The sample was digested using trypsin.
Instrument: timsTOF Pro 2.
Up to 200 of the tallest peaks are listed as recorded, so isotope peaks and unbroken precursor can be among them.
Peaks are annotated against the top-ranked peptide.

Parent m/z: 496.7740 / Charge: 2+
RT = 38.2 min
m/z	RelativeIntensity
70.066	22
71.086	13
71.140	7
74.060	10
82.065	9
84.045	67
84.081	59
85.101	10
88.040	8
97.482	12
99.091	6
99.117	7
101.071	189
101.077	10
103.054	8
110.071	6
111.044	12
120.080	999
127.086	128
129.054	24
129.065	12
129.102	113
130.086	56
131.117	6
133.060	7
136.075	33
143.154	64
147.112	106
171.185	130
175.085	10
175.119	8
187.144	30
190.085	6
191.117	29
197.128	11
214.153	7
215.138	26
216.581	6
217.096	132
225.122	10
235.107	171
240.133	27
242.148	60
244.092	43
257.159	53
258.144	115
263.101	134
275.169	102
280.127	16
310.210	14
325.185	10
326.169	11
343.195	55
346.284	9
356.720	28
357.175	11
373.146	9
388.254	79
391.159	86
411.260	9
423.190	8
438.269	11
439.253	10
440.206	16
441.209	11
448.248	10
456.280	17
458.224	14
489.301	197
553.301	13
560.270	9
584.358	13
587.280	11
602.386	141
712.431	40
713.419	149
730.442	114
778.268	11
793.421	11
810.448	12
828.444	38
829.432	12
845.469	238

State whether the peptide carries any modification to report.
The answer is no.

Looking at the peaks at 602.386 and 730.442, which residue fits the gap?
Difference 128.056, in line with glutamine (Q) (residue mass 128.059).

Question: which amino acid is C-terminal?
K (lysine).

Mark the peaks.
y1 147.112, y2 275.169, y3 388.254, y4 489.301, y5 602.386, y6 730.442, y7 845.469, b2 263.101, b3 391.159, y1-H2O 129.102, y1-NH3 130.086, y2-H2O 257.159, y2-NH3 258.144, y6-H2O 712.431, y6-NH3 713.419, y6-H2O 2+ 356.720, y7-NH3 828.444, b3-H2O 373.146, b5-H2O 587.280, a2 235.107, LT-CO internal 187.144, LT-H2O internal 197.128, QL-CO internal 214.153, LT internal 215.138, QL internal 242.148, DQ internal 244.092, QLT-H2O internal 325.185, QLT internal 343.195, DQL internal 357.175, QLTL internal 456.280, DQLT internal 458.224, Imm-T 74.060, Imm-Q-NH3 84.045, Imm-K-NH3 84.081, Imm-D 88.040, Imm-Q 101.071, Imm-F 120.080

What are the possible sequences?
FDQLTLQK
How sure: almost certain